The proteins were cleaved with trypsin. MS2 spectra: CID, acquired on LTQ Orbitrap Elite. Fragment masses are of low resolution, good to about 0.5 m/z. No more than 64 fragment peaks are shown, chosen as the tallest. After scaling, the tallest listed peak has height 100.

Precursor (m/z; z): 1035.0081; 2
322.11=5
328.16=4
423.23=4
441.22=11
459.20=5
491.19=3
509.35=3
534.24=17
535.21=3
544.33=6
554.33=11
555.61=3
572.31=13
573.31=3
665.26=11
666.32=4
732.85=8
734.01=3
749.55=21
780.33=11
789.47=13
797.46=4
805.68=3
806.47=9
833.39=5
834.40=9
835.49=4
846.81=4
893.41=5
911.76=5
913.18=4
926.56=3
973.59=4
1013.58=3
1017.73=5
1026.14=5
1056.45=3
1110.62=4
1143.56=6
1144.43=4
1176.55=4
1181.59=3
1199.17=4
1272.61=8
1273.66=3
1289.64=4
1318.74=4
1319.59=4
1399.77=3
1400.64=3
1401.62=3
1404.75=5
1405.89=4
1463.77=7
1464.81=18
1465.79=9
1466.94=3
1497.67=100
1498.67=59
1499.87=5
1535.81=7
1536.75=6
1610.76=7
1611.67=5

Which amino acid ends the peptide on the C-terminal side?
Arginine, i.e. R.

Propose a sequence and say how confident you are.
LMTLLPGAESYLDMPDFR (confidence 0.99)

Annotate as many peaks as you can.
322.11 = y2, 534.24 = y4, 665.26 = y5, 780.33 = y6, 893.41 = y7, 1056.45 = y8, 1143.56 = y9, 1272.61 = y10, 1400.64 = y12, 1497.67 = y13, 749.55 = y13 2+, 1610.76 = y14, 459.20 = b4, 572.31 = b5, 797.46 = b8, 926.56 = b9, 1013.58 = b10, 1176.55 = b11, 1289.64 = b12, 1404.75 = b13, 1535.81 = b14, 328.16 = b3-H2O, 441.22 = b4-H2O, 554.33 = b5-H2O, 544.33 = a5, 1026.14 = precursor-H2O 2+, 535.21 = y4 isotope, 573.31 = b5 isotope, 666.32 = y5 isotope, 1144.43 = y9 isotope, 1273.66 = y10 isotope, 1401.62 = y12 isotope, 1405.89 = b13 isotope, 1498.67 = y13 isotope, 1536.75 = b14 isotope, 1611.67 = y14 isotope

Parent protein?
Pyridoxamine 5'-phosphate oxidase (BAE27_10590, A0A1E7YUY2), residues 101 to 118.

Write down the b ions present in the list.
b4, b5, b8, b9, b10, b11, b12, b13 and b14.

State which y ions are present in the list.
y2, y4, y5, y6, y7, y8, y9, y10, y12, y13 and y14.